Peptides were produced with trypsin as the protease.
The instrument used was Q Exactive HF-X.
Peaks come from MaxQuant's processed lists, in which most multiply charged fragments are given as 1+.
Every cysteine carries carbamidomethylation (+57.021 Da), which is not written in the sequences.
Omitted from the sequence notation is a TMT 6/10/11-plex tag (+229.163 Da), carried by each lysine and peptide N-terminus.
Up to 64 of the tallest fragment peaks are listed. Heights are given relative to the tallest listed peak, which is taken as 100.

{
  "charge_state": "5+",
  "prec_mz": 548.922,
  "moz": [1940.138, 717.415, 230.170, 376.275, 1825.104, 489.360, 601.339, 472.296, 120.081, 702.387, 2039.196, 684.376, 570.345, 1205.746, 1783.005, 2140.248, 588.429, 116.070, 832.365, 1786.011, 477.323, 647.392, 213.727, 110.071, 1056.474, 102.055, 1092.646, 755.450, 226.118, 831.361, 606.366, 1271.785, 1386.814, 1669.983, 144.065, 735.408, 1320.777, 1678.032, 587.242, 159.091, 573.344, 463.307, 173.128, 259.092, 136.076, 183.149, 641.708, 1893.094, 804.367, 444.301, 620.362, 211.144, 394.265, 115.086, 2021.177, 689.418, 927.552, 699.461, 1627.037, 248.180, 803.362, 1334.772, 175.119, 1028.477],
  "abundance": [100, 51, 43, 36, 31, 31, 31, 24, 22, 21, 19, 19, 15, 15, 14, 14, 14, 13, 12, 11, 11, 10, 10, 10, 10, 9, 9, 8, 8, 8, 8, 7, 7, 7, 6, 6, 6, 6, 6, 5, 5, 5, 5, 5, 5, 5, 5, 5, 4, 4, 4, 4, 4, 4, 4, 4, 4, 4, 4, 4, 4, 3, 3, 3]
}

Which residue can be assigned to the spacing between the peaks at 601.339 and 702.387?
The difference is 101.048, which corresponds to threonine (T), residue mass 101.048.

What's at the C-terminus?
It is lysine (K).

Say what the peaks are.
y10	1940.138
tag ion	230.170
y1	376.275
y9	1825.104
b3	601.339
b2	472.296
imm(F)	120.081
b4	702.387
y11	2039.196
b4-H2O	684.376
y6	1205.746
y12	2140.248
y2	477.323
imm(E)	102.055
y3	606.366
y4	735.408
y7	1320.777
y8	1678.032
a3	573.344
EE internal	259.092
b10	1893.094
a2	444.301
DFK internal	620.362
y11-H2O	2021.177

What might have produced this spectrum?
ELETVDFKDKLEETK (confident)

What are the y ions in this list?
y1, y2, y3, y4, y6, y7, y8, y9, y10, y11 and y12.

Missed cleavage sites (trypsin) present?
2, C-terminal to K8 and K10.

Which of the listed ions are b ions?
b2, b3, b4 and b10.